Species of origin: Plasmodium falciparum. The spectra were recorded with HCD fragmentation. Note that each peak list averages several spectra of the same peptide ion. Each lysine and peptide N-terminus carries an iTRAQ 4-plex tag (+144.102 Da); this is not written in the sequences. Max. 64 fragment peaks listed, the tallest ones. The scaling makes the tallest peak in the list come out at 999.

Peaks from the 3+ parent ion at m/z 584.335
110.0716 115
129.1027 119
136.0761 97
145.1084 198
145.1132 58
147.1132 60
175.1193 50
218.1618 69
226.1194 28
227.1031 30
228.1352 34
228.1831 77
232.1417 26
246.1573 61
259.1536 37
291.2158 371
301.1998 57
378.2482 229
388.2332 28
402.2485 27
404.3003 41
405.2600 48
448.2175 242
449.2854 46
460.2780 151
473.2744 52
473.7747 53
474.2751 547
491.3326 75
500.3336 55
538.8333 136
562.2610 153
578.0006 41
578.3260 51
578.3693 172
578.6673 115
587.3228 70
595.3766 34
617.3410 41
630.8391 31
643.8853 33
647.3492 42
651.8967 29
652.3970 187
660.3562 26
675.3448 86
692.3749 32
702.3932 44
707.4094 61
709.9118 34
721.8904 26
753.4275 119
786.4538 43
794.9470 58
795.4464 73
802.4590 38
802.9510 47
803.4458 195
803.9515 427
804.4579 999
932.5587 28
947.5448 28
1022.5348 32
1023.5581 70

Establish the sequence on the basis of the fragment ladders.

The neutral mass of the precursor (m/z 584.335, 3+) is 1749.983 Da.

y series from the C-terminal end, starting value H2O + H+ (19.018):
y1 291.2158: +272.1980 = K(+144.10)
y2 378.2482: +87.0324 = S
y3 491.3326: +113.0844 = L/I
y4 578.3693: +87.0367 = S
y5 707.4094: +129.0401 = E
y6 804.4579: +97.0485 = P
Remaining mass between the last y ion and MH+: 946.53 = a stretch that the mass alone does not identify

From a start of one proton (1.007), the b ions read from the N-terminal end:
b1 246.1573: +245.1500 = T with the terminal +144.10
b3 448.2175: +202.0602 = a gap consistent with A + M, or C + V, or D + S
b4 562.2610: +114.0435 = N
b5 675.3448: +113.0838 = L/I
b6 947.5448: +272.2000 = K(+144.10)

From these steps alone: T[202.0602 Da]NLKPESLSK. L = Leu or Ile.

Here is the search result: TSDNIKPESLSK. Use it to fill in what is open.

SD accounts for the 202.0602 gap (calc. 202.059).
Total: 1749.984 Da calculated, 1749.983 Da from the precursor.

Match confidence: 0.99
Peak assignments:
* 145.1084 = intact tag
* 218.1618 = a1+
* 227.1031 = PE internal
* 228.1352 = NI internal
* 246.1573 = b1+
* 291.2158 = y1+
* 378.2482 = y2+
* 448.2175 = b3+
* 474.2751 = b6++
* 491.3326 = y3+
* 500.3336 = NIK internal
* 538.8333 = y7++
* 562.2610 = b4+
* 578.3693 = y4+
* 578.6673 = p-NH3+++
* 587.3228 = b8++
* 595.3766 = y8++
* 630.8391 = b9++
* 643.8853 = y9-NH3++
* 647.3492 = a5+
* 652.3970 = y9++
* 675.3448 = b5+
* 707.4094 = y5+
* 709.9118 = y10++
* 721.8904 = b11-H2O++
* 753.4275 = y11++
* 786.4538 = y6-H2O+
* 804.4579 = y6+
* 947.5448 = b6+